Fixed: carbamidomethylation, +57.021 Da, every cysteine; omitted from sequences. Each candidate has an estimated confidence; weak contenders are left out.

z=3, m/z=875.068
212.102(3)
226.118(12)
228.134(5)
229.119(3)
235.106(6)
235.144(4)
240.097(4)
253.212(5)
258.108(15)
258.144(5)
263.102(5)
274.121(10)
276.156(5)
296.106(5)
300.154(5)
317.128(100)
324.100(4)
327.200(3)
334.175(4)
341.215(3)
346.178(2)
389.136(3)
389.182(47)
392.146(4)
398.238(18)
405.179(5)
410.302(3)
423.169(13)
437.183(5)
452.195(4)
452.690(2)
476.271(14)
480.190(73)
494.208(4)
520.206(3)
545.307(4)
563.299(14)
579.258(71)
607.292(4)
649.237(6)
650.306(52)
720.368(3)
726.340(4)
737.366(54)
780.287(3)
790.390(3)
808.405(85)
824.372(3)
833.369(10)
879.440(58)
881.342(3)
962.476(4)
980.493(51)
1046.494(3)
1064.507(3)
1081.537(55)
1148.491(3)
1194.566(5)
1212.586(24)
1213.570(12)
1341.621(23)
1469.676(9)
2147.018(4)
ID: LCYVALDFEQEM[Oxidation]QTAASSSSIEK
Confidence: tentative
Next best: LCYVALDFEQEM[Oxidation]QTAASSSSLEK - tentative
The I/L forms fit the peaks equally well.
Observed mass: 2622.182 Da
Fragment ions (best match):
  258.14 y2-H2O
  274.12 b2
  276.16 y2
  300.15 int ALD
  334.18 int YVA
  392.15 int DFE
  405.18 int FEQ
  423.17 int CYV
  437.18 b3
  476.27 y4
  494.21 int CYVA
  520.21 int DFEQ
  563.30 y5
  607.29 b5
  720.37 b6
  737.37 y7
  790.39 y8-H2O
  808.41 y8
  879.44 y9
  962.48 y10-H2O
  980.49 y10

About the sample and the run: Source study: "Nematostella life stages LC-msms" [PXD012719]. Sample organism: Nematostella vectensis. For digestion, trypsin was used. Measured on Q Exactive. Processing: isotope clusters collapsed and converted to charge 1; other peaks left as measured.